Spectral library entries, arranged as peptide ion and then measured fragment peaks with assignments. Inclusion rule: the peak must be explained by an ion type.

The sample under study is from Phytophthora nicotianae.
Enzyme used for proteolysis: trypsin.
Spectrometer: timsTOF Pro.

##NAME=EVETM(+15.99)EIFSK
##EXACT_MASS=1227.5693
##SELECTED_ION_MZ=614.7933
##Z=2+
MZ|RelativeIntensity|Annotation
1099.550|13|y9
1000.472|100|y8
982.457|13|y8-H2O
871.427|82|y7
830.366|11|b7-H2O
807.430|19|y7-CH4SO
770.381|53|y6
735.286|7|b6
717.279|19|b6-H2O
706.383|8|y6-CH4SO
623.342|32|y5
588.236|9|b5-H2O
494.299|15|y4
381.215|28|y3
//
Estimated confidence: 99%

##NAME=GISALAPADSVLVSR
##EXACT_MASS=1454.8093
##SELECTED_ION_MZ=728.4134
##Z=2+
MZ|RelativeIntensity|Annotation
1198.689|2|y12
1127.641|9|y11
1014.560|39|y10
943.521|100|y9
846.467|5|y8
775.432|2|y7
719.402|2|precursor-H2O²⁺
660.412|3|y6
513.302|10|b6
495.293|4|b6-H2O
485.308|6|a6
442.262|6|b5
414.275|3|a5
343.198|1|internal SALA
329.183|4|b4
311.172|3|b4-H2O
258.147|1|b3
//
Estimated confidence: 99%

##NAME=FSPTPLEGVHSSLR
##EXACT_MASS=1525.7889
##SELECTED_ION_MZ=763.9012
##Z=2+
MZ|RelativeIntensity|Annotation
1526.802|100|precursor
1292.718|56|y12
1274.688|2|y12-H2O
1195.652|2|y11
1094.602|35|y10
1065.530|2|b10
997.539|1|y9
884.460|2|y8
772.395|1|b7
755.402|6|y7
754.380|1|b7-H2O
698.392|1|y6
599.326|2|y5
433.208|2|b4
//
Estimated confidence: 99%

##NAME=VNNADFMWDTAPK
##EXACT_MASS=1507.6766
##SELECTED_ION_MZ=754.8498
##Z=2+
MZ|RelativeIntensity|Annotation
1295.581|33|y11
1181.524|32|y10
1110.496|100|y9
995.463|76|y8
848.397|66|y7
717.359|77|y6
696.307|18|y12-H2O²⁺
531.279|18|y5
497.197|21|b5-NH3
//
Estimated confidence: 99%